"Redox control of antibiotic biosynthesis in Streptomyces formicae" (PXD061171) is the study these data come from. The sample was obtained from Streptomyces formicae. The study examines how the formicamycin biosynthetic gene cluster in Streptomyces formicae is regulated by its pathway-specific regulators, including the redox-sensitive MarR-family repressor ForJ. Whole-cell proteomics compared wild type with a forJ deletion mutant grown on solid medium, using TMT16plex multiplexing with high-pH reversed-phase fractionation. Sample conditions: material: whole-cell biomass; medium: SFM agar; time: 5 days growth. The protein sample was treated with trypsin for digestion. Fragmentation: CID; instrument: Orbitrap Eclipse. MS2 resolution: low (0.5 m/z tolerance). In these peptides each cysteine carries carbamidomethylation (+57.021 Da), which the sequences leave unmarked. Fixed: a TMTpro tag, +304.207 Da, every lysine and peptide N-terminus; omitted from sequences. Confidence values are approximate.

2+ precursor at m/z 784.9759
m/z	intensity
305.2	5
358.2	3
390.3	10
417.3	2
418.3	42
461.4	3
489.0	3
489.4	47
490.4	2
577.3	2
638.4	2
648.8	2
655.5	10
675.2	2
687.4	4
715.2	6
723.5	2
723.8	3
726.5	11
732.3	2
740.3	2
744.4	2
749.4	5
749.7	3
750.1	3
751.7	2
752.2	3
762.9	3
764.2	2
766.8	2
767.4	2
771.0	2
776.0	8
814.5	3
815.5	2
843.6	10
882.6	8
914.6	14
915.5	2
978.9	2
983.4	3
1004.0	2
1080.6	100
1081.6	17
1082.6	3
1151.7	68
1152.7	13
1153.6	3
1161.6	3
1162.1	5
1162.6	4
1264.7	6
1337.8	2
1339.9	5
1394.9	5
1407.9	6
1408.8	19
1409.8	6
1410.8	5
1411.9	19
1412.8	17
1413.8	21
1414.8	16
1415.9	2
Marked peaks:
mz,ion
390.3,a1
418.3,b1
461.4,a2
489.4,b2
490.4,b2 13C
638.4,y7-NH3
655.5,y7
687.4,b4
726.5,y8 or b5-H2O
744.4,b5
776.0,precursor-H2O^2
843.6,b6
882.6,y10
914.6,b7
915.5,b7 13C
1080.6,y12
1081.6,y12 13C
1151.7,y13
1152.7,y13 13C
1264.7,b12-NH3
1394.9,b13
Suggested sequence: LAPTGVAPAAGALR
Estimated confidence: 99%
PTMs: only the fixed ones | Calculated monoisotopic mass: 1567.9371 Da | Bond coverage: 7 of 13 | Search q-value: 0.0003 | From protein: Regulator of the mannose operon, ManO (KY5_3191c, A0A291Q942) | Location: 85-98 | Protein's organism: Streptomyces formicae | Observed mass: 1567.937 Da